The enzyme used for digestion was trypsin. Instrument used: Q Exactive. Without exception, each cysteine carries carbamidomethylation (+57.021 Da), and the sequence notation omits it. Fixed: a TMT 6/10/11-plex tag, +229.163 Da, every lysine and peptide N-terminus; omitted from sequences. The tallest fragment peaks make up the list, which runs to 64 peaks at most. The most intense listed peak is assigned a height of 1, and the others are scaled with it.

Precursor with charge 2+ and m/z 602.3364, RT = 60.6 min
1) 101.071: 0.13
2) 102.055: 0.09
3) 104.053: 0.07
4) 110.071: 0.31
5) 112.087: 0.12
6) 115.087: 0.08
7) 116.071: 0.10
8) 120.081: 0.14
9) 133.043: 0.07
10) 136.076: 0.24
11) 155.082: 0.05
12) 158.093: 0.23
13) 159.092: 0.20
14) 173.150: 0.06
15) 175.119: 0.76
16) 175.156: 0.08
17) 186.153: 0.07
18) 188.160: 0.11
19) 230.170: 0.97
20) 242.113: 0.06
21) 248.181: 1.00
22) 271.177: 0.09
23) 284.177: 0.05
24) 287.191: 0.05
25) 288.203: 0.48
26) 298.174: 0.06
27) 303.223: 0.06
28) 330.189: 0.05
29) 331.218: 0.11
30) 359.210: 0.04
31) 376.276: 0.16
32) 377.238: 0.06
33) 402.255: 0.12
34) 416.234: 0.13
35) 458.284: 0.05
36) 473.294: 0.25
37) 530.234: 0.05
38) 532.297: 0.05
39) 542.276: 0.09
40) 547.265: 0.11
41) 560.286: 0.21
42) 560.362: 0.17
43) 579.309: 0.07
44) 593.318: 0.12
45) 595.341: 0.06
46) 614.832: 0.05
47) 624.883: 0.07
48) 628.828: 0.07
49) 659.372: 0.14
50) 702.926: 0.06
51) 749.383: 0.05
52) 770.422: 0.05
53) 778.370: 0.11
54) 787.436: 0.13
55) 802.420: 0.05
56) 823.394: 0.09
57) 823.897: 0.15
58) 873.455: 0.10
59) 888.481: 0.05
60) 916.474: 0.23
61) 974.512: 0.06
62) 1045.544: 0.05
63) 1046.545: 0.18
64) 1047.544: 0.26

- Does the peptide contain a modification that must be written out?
  Nope.

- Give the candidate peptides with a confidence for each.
  TAAWQEIR (99%)

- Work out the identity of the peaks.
  175.12: y1 | 288.20: y2 | 802.42: y6 | 873.46: y7 | 331.22: b1 | 402.26: b2 | 473.29: b3 | 659.37: b4 | 787.44: b5 | 916.47: b6 | 158.09: y1-NH3 | 271.18: y2-NH3 | 303.22: a1 | 888.48: a6 | 101.07: immonium Q | 102.06: immonium E | 112.09: immonium R-NH3 | 159.09: immonium W | 230.17: intact tag

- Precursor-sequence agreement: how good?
  The computed m/z is 602.3378; the error is therefore -2.3 ppm.